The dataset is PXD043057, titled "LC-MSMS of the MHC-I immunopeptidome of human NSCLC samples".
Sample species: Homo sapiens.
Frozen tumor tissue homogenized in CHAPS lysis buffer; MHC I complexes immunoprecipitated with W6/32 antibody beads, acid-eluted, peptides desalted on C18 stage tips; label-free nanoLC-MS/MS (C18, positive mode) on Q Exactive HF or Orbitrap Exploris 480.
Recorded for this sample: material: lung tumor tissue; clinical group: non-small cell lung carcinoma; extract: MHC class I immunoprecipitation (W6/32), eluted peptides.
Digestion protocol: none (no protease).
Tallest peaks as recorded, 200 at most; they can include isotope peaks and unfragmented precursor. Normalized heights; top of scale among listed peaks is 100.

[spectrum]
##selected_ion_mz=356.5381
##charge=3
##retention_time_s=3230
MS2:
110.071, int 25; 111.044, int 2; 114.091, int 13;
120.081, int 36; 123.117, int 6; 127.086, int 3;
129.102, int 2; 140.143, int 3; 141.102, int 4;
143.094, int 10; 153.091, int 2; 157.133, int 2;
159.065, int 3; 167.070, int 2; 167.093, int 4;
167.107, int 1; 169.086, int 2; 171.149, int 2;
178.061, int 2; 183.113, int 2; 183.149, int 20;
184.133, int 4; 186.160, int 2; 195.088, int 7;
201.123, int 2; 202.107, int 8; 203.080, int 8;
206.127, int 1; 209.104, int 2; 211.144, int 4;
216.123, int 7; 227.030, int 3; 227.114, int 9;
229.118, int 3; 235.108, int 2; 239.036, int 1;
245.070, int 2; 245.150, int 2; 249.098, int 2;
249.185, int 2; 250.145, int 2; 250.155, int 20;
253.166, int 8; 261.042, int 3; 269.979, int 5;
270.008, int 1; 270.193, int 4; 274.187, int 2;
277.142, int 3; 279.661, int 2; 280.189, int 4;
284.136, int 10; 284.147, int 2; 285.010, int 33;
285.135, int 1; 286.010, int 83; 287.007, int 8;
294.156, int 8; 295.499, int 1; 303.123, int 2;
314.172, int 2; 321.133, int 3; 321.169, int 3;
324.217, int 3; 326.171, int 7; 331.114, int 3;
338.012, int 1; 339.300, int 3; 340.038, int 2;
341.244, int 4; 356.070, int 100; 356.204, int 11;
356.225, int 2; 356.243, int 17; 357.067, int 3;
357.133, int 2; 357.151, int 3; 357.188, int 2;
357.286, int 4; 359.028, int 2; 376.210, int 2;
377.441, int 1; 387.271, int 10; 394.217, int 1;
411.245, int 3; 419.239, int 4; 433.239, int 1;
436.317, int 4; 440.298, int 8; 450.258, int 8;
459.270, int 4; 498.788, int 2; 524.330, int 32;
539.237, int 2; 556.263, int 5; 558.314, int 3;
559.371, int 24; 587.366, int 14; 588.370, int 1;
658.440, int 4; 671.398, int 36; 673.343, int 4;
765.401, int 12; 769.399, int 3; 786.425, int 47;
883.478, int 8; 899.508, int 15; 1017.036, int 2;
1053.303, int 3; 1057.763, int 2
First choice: APLDFHRVL 99%
Modified residues: none
Monoisotopic mass: 1066.5924 Da
Protein match: Alpha-protein kinase 1 (ALPK1, Q96QP1)
Protein's organism: Homo sapiens
Neutral mass: 1066.592 Da
Ions assigned:
ion	m/z
y3	387.271
y4	524.330
y5	671.398
y6	786.425
y7	899.508
y7++	450.258
y8++	498.788
y1-H2O	114.091
y6-NH3	769.399
a2	141.102
internal PLD	326.171
internal DFHR	556.263
imm. H	110.071
imm. F	120.081